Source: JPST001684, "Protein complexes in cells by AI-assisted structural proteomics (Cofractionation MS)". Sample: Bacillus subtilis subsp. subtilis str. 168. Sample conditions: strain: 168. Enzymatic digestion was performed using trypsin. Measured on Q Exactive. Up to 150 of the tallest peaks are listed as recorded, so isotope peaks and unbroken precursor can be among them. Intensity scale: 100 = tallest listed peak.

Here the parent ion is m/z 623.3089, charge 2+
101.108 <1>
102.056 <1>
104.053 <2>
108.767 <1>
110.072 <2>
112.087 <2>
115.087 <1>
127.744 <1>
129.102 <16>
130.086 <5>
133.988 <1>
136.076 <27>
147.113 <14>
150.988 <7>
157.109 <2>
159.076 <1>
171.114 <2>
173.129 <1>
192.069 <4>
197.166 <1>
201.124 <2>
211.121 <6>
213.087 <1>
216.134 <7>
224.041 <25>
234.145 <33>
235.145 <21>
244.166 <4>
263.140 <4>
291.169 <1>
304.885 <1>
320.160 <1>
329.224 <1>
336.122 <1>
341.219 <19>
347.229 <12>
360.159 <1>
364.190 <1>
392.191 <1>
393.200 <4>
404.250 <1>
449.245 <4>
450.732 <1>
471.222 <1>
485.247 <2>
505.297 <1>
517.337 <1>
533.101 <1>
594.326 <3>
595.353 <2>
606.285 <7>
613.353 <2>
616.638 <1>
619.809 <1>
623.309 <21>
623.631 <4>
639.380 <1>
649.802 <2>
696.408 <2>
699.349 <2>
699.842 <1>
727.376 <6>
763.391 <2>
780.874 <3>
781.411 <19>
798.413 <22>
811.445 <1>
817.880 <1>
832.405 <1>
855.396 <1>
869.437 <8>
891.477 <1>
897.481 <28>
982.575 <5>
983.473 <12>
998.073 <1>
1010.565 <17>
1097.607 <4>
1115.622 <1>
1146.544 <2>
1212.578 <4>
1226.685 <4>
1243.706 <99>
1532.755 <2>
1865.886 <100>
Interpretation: VYGDDGGQLPPK
Estimated confidence: 99%
Alternative assignments: none close
Mods: none
Molecular formula: C55H84N14O19
Calculated mass: 1244.6037 Da
From protein: Phosphoglucomutase (pgcA, P18159)
Protein positions: 157-168
Taxon: Bacillus subtilis
Order not fixed by the main ion series: G7-L9
Identified fragments:
147.11	y1
244.17	y2
341.22	y3
639.38	y6
696.41	y7
983.47	y10
1146.54	y11
263.14	b2
320.16	b3
129.10	y1-H2O
130.09	y1-NH3
235.15	a2
623.31	precursor^2
101.11	imm(K)
136.08	imm(Y)